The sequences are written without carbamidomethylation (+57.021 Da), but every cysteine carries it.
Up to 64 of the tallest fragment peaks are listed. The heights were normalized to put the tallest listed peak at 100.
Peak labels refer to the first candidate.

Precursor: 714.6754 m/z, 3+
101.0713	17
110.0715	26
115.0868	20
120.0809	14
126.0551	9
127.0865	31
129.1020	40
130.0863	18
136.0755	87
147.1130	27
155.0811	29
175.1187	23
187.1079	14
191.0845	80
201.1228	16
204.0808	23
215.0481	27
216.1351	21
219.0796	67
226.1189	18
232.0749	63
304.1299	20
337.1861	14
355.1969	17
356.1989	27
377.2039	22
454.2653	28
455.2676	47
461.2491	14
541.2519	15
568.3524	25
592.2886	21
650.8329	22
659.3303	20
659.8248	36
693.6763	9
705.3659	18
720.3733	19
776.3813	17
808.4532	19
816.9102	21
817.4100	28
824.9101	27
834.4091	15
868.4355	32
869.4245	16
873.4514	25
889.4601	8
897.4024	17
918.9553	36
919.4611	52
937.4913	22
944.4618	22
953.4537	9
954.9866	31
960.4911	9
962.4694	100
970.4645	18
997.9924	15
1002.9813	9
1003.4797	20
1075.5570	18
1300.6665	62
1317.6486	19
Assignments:
175.1187  y1
461.2491  y4
592.2886  y5
705.3659  y6
834.4091  y7
962.4694  y8
1075.5570  y9
1300.6665  y11
650.8329  y11(2+)
824.9101  y15(2+)
868.4355  y16(2+)
918.9553  y17(2+)
997.9924  y19(2+)
219.0796  b2
944.4618  y8-18
953.4537  y18-18(2+)
155.0811  b2-64
191.0845  a2
101.0713  imm(Q)
110.0715  imm(H)
919.4611  y17(2+) iso1
ID: M[+15.9949]ASTSGGPHPQLQELMSAQR
Estimated confidence: secure, 99%
Next best: none close
PTMs: oxidation on M1
Formula: C87H144N28O31S2
Calculated monoisotopic mass: 2140.9994 Da
Precursor mass error: +2.3 ppm
Intensity explained: 41%
Protein match: Spermatogenesis-associated protein 31E1 (SPATA31E1, Q6ZUB1)
Protein positions: 1422-1441
Measured neutral mass: 2141.004 Da
Residues whose order the peaks leave open: G6-H9, P10-Q11, S17-Q19

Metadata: The sample comes from Homo sapiens. The sample: material: ejaculated spermatozoa. Peptides were produced with trypsin as the protease. Frag. method: HCD.